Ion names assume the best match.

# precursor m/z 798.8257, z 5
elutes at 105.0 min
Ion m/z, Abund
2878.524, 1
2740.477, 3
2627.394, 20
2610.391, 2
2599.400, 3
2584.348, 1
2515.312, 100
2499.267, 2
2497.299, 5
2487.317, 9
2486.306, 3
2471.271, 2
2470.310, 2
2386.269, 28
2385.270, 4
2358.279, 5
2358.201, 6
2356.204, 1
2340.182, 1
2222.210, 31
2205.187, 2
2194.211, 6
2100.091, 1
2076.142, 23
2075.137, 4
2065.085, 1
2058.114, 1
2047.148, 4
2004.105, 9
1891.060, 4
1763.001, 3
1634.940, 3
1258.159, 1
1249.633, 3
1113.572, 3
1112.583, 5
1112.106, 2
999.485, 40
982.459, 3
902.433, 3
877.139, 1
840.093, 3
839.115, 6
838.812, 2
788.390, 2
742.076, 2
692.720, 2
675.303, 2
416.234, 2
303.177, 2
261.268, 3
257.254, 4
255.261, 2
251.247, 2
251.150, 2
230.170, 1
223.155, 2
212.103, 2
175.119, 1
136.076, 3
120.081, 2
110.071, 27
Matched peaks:
y1: 175.119
y2: 303.177
y5: 675.303
y6: 788.390
y7: 902.433
y8: 999.485
y10: 1249.633
b2: 416.234
b8: 1634.940
b9: 1763.001
b10: 1891.060
b12: 2076.142
b12^3: 692.720
b13^2: 1112.106
b14: 2386.269
b15: 2515.312
b15^2: 1258.159
b15^3: 839.115
b18: 2878.524
y8-NH3: 982.459
b12-H2O: 2058.114
b13-H2O: 2205.187
b15-H2O: 2497.299
b16-H2O: 2610.391
a14: 2358.279
a15: 2487.317
int(PN): 212.103
int(LH-CO): 223.155
int(LH): 251.150
immonium H: 110.071
immonium F: 120.081
immonium Y: 136.076
tag ion: 230.170
Hits:
1. (tmt)-ADNK(tmt)FNK(tmt)EQQNAFYEILHLPNLNEEQR | 0.99
Calculated mass: 3989.1004 Da | Precursor error: -2.1 ppm | Matched intensity: 69% | Source protein: Immunoglobulin G-binding protein A (spa, P38507) | Residues: 212-238 | Taxon: Staphylococcus aureus | Precursor neutral mass: 3989.092 Da | Order taken from the database: A1-D2, N3-E8, N11-A12, N23-E25

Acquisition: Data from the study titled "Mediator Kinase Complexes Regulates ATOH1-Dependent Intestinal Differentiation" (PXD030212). Sample: Mus musculus. Experimental condition: material: small intestinal organoids. Proteins were cut into peptides with trypsin. Acquired on Orbitrap Exploris 480.